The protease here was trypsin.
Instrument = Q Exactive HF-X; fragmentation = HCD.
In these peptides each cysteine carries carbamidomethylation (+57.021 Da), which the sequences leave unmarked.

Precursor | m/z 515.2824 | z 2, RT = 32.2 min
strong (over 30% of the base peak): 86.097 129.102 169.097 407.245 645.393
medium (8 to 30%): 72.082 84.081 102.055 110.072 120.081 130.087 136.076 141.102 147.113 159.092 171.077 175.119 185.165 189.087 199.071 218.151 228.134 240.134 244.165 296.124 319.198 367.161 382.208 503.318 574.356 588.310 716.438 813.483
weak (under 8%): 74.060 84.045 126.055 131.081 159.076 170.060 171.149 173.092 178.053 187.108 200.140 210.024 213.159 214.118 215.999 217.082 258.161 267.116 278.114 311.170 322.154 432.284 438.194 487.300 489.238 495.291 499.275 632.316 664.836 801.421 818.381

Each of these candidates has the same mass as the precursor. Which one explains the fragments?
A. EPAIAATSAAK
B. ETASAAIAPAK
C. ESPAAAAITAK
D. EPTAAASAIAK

It is C, ESPAAAAITAK. b and y ions matched: 2 for A, 2 for B, 10 for C and 2 for D.

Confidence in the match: 0.99
Fragment assignments: 407.245 = y9++, 86.097 = imm L/I, 129.102 = y1-H2O, 645.393 = y7, 169.097 = internal-PA, 574.356 = y6, 141.102 = internal-PA-CO, 147.113 = y1, 84.081 = imm K-NH3, 189.087 = a2, 296.124 = b3-H2O, 813.483 = y9, 319.198 = y3, 367.161 = b4-H2O, 503.318 = y5, 199.071 = b2-H2O, 240.134 = internal-PAA, 102.055 = a1, 218.151 = y2, 130.087 = y1-NH3, 382.208 = internal-PAAAA, 217.082 = b2, 432.284 = y4, 438.194 = b5-H2O, 311.170 = internal-PAAA, 214.118 = internal-AAA, 74.060 = imm T, 84.045 = imm E-H2O, 173.092 = internal-TA, 200.140 = y2-H2O, 495.291 = internal-PAAAAI